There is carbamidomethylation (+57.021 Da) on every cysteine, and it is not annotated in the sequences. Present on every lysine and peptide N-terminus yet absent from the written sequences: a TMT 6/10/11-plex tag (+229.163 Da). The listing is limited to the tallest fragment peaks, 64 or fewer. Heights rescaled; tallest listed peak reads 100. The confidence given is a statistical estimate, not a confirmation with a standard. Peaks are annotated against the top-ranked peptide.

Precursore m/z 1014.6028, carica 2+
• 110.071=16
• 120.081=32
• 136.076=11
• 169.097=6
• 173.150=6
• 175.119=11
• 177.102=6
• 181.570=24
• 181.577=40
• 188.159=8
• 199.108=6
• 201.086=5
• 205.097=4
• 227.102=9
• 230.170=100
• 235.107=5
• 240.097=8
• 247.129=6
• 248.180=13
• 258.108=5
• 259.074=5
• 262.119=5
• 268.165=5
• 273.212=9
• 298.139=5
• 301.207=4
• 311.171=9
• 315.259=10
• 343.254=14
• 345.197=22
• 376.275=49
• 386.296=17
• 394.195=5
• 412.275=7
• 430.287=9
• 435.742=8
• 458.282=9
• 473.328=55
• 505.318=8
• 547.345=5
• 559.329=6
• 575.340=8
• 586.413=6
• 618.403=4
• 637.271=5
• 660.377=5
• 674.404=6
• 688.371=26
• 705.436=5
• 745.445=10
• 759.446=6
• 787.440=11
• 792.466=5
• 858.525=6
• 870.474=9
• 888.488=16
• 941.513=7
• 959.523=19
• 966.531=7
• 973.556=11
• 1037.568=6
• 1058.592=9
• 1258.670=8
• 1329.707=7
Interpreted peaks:
230.170  intact tag
345.197  b1
376.275  y1
430.287  a2
458.282  b2
473.328  y2
559.329  b3
586.413  y3
660.377  a4
688.371  b4
759.446  a5
787.440  b5
870.474  b6-H2O
888.488  b6
941.513  b7-H2O
959.523  b7
1058.592  b8
1258.670  b10
1329.707  b11
Putative peptide: DITEVTAVAEAILPK (0.99)
Modified residues: only the fixed ones
Formula: C86[13C]8H160N18[15N]2O28
Theoretical neutral mass: 2027.1920 Da
Mass error: -0.5 ppm
Intensity explained: 48%
Cleavages seen: 13 of 14
From protein: E1A-binding protein p400 (Ep400, Q8CHI8)
Residues: 1055-1069
Residues the ladder does not order: A9-E10

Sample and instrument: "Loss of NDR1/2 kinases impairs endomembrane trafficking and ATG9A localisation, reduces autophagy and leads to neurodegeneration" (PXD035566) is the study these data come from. The sample analysed here came from Mus musculus. Sample conditions: strain: C57BL/6J background; material: hippocampus; time: postnatal day 20; extract: total proteome (phospho-enrichment flow-through), high-pH reversed-phase fraction; tmt mix: 5 control and 5 Ndr1/2 double knockout hippocampi; fraction: high-pH fraction 4. Digestion protease: trypsin. Fragmentation by HCD; spectra measured on Orbitrap Eclipse.